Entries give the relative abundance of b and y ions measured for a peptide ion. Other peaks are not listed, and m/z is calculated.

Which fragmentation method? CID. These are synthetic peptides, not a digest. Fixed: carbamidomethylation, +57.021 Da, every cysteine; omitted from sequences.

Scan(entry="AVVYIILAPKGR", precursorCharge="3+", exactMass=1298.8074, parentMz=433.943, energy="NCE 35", ions={171.11: (120, "b2+"), 229.15: (10, "y4++"), 264.67: (70, "y5++"), 270.18: (50, "b3+"), 321.21: (30, "y6++"), 377.75: (200, "y7++"), 457.29: (10, "y4+"), 515.82: (420, "y9++"), 528.33: (10, "y5+"), 546.33: (10, "b5+"), 565.36: (1000, "y10++"), 614.89: (20, "y11++"), 641.41: (20, "y6+"), 772.50: (20, "b7+")})

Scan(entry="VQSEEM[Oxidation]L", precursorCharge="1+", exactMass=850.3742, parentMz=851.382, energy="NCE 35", ions={279.14: (80, "y2+"), 315.17: (10, "b3+"), 408.18: (270, "y3+"), 444.21: (60, "b4+"), 537.22: (80, "y4+"), 573.25: (340, "b5+"), 624.25: (1000, "y5+"), 720.29: (580, "b6+"), 752.31: (80, "y6+")})

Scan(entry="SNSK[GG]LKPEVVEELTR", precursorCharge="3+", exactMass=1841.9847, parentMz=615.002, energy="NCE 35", ions={202.08: (60, "b2+"), 259.65: (10, "y4++"), 276.17: (80, "y2+"), 289.11: (40, "b3+"), 324.17: (10, "y5++"), 373.71: (60, "y6++"), 386.72: (140, "b6++"), 389.25: (160, "y3+"), 423.24: (40, "y7++"), 435.25: (30, "b7++"), 487.76: (30, "y8++"), 499.77: (100, "b8++"), 518.29: (350, "y4+"), 531.25: (90, "b4+"), 536.29: (1000, "y9++"), 549.30: (280, "b9++"), 598.84: (250, "b10++"), 600.34: (330, "y10++"), 644.34: (400, "b5+"), 647.34: (660, "y5+"), 656.88: (260, "y11++"), 663.36: (120, "b11++"), 727.88: (80, "b12++"), 746.40: (460, "y6+"), 772.43: (290, "b6+"), 777.95: (430, "y12++"), 784.42: (70, "b13++"), 821.46: (990, "y13++"), 834.94: (70, "b14++"), 845.47: (160, "y7+"), 869.48: (20, "b7+"), 878.48: (40, "y14++"), 974.52: (50, "y8+"), 998.53: (30, "b8+"), 1071.57: (320, "y9+"), 1097.59: (40, "b9+")})